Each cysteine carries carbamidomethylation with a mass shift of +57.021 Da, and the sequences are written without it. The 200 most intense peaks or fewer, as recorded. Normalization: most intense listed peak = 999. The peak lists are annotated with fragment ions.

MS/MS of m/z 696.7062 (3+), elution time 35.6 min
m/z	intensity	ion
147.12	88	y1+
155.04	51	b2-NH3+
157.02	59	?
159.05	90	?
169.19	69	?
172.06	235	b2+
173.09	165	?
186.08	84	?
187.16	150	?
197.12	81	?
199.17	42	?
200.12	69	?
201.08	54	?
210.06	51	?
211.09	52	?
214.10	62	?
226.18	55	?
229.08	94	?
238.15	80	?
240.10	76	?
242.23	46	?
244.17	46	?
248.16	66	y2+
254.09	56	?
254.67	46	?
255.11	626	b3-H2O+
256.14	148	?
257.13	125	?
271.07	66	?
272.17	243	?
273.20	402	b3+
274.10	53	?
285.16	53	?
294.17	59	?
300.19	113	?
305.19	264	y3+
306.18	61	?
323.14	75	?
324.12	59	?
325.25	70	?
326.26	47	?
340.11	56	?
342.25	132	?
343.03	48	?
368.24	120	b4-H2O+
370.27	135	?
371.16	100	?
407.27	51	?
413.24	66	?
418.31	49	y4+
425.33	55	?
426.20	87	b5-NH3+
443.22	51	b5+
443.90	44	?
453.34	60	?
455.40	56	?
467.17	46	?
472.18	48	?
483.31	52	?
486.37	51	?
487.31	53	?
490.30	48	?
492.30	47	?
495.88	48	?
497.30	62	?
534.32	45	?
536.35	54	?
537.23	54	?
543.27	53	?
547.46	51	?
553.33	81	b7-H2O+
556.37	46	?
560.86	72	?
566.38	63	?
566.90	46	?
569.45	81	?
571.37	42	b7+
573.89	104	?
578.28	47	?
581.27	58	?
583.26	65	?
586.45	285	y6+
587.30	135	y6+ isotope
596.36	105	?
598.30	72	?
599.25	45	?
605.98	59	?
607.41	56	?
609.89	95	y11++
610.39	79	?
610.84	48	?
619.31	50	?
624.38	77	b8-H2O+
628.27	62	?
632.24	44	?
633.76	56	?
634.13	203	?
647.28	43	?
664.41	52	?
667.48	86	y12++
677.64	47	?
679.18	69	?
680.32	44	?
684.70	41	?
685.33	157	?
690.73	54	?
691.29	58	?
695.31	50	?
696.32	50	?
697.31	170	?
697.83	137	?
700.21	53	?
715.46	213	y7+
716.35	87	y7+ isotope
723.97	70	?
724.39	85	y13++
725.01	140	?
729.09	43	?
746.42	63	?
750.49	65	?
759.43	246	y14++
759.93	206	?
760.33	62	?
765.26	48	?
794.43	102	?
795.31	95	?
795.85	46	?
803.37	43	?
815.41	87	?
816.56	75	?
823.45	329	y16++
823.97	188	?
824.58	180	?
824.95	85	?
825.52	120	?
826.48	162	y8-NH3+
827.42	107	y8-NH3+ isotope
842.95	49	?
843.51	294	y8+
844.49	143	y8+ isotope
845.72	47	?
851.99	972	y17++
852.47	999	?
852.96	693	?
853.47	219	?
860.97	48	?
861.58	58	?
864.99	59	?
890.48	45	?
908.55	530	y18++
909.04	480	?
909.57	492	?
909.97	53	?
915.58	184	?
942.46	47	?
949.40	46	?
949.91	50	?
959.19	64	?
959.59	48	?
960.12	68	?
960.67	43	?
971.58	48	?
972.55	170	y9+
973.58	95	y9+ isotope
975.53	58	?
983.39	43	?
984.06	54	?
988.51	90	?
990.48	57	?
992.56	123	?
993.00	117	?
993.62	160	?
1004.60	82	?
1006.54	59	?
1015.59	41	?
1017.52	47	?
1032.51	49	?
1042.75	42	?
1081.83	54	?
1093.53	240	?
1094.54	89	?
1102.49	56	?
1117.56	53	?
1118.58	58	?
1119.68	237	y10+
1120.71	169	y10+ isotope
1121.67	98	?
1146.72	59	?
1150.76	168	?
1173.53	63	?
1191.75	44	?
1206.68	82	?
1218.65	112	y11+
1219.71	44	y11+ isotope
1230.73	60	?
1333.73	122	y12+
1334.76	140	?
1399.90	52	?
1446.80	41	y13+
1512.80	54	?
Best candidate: NGTLGGAALDVFEKEPAIGTK, very strong, 99%
PTMs: none | Monoisotopic mass: 2087.0899 Da | Error: +3.3 ppm | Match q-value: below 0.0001 | From protein: D-isomer specific 2-hydroxyacid dehydrogenase NAD-binding (Nmar_1258, A9A1H5) | Taxon: Nitrosopumilus maritimus | Neutral mass: 2087.097 Da | Residues the ladder does not order: N1-G2, G6-A7, P16-A17

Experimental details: Species sampled: Nitrosopumilus maritimus SCM1. Mid-exponential cells; proteins extracted by modified bead-beating method, trypsin digested; LC-MS/MS on Dionex nanoLC coupled to Thermo Orbitrap Fusion. Sample conditions: strain: SCM1; material: whole cells; medium: trace metal clean medium with 1 mM ammonia. Digestion: trypsin. MS used: Orbitrap Fusion. Fragments were measured at unit resolution, so match them within 0.5 m/z.